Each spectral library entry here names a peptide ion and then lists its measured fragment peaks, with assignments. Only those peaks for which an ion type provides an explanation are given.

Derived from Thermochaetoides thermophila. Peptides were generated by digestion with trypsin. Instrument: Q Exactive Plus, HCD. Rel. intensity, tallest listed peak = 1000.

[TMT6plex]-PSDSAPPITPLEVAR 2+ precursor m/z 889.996
175.118   280 [y1+] / 230.170   641 [whole tag]
340.185   117 [internal PLE] / 345.224   118 [y3+]
409.243   78 [internal PPIT] / 414.255   79 [b2+]
529.281   1000 [b3+] / 616.313   315 [b4+]
659.355   298 [a5+] / 667.374   77 [y6-NH3+]
669.338   88 [b5-H2O+] / 684.403   195 [y6+]
687.350   851 [b5+] / 784.401   122 [b6+]
880.989   172 [parent-H2O++] / 881.494   255 [parent-H2O++ isotope]
994.535   195 [b8+] / 995.589   180 [y9+]
1075.610   86 [y10-NH3+] / 1077.577   95 [b9-H2O+]
1092.639   963 [y10+] / 1095.584   307 [b9+]
1163.680   189 [y11+] / 1250.707   756 [y12+]
1365.741   79 [y13+] / 1434.760   69 [b12+]
1435.765   74 [b12+ isotope]
Reliability: almost certain

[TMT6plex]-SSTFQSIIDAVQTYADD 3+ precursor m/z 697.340
120.080   521 [F immonium] / 134.044   283 [y1+]
136.075   505 [Y immonium] / 159.076   105 [internal DA-CO]
187.071   298 [internal DA] / 212.102   200 [internal QT-H2O]
228.134   105 [internal VQ] / 230.112   133 [internal QT]
230.169   177 [whole tag] / 231.060   119 [y2-H2O+]
237.123   147 [internal TY-CO] / 249.071   556 [y2+]
265.117   160 [internal TY] / 300.155   153 [internal IDA]
320.107   118 [y3+] / 487.271   153 [b3-H2O+]
505.280   608 [b3+] / 652.349   692 [b4+]
780.408   567 [b5+] / 849.429   1000 [b6-H2O+]
867.439   977 [b6+] / 962.516   138 [b7-H2O+]
980.523   548 [b7+] / 1093.607   162 [b8+]
1208.633   203 [b9+] / 1279.673   239 [b10+]
1378.743   152 [b11+]
Reliability: almost certain